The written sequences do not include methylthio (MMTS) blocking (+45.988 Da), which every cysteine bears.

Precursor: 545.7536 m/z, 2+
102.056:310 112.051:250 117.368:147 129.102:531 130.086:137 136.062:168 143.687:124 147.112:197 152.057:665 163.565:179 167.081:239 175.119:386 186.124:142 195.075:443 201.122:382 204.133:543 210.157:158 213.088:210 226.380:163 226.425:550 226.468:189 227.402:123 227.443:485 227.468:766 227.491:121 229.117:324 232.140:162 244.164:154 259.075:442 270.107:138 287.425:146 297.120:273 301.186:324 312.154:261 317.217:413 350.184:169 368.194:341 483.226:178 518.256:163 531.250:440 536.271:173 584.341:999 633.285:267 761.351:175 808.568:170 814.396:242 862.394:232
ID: EVTQDDLDR (0.99)
Modifications: none
Calculated mass: 1089.4938 Da
Share of listed intensity explained: 18%
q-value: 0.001
Precursor neutral mass: 1089.493 Da
Fragment matches: 102.06 (a1) | 175.12 (y1) | 201.12 (a2) | 229.12 (b2) | 312.15 (b3-H2O) | 518.26 (y4) | 633.29 (y5) | 761.35 (y6) | 862.39 (y7)

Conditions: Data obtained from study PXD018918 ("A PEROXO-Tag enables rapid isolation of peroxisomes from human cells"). Sample from Homo sapiens. The sample: strain: HEK293T; material: whole-cell lysate; extract: none (whole-cell digest); pool: Control-PEROXO and HA-PEROXO cells combined, high pH fractionated. Protease: trypsin. Acquired on Q Exactive HF-X.